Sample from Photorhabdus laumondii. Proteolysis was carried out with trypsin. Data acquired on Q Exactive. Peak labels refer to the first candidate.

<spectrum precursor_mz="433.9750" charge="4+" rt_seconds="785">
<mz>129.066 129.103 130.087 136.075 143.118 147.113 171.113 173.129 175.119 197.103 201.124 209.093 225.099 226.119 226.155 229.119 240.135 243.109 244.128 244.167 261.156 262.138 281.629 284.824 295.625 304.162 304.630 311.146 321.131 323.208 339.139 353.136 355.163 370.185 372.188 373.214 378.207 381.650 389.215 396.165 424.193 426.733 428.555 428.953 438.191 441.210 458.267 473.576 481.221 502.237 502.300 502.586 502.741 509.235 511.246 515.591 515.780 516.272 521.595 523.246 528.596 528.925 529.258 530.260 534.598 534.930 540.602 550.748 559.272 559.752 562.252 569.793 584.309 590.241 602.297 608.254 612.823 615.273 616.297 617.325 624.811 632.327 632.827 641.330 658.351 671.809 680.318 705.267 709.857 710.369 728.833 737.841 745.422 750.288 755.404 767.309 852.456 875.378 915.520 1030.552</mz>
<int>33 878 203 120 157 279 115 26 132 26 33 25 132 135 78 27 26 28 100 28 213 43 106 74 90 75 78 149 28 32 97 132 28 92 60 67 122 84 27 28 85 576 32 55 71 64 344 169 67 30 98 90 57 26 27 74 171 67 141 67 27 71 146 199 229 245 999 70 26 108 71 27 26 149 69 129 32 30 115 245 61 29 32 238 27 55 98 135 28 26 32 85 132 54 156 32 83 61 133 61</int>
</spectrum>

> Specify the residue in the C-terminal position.
It is lysine (K).

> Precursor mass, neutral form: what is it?
Computed: 1731.871 Da. Method: (m/z − 1.00728) × 4.

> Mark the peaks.
* 147.113 = y1
* 261.156 = y2
* 389.215 = y3
* 502.300 = y4
* 617.325 = y5
* 745.422 = y6
* 373.214 = y6^2
* 915.520 = y8
* 458.267 = y8^2
* 1030.552 = y9
* 515.780 = y9^2
* 584.309 = y10^2
* 612.823 = y11^2
* 641.330 = y12^2
* 709.857 = y13^2
* 473.576 = y13^3
* 502.586 = y14^3
* 521.595 = y15^3
* 540.602 = y16^3
* 171.113 = b2
* 875.378 = b10
* 438.191 = b10^2
* 616.297 = b13^2
* 129.103 = y1-18
* 130.087 = y1-17
* 244.128 = y2-17
* 372.188 = y3-17
* 632.327 = y12-18^2
* 143.118 = a2
* 197.103 = internal SH-28
* 201.124 = internal DI-28
* 225.099 = internal SH
* 229.119 = internal DI
* 243.109 = internal QN
* 339.139 = internal GGSH
* 632.827 = y12-18^2 M+1
* 710.369 = y13^2 M+1

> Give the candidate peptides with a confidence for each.
1. LGGSHGGHN[+0.9840]GLKDIQNK - confident, 99%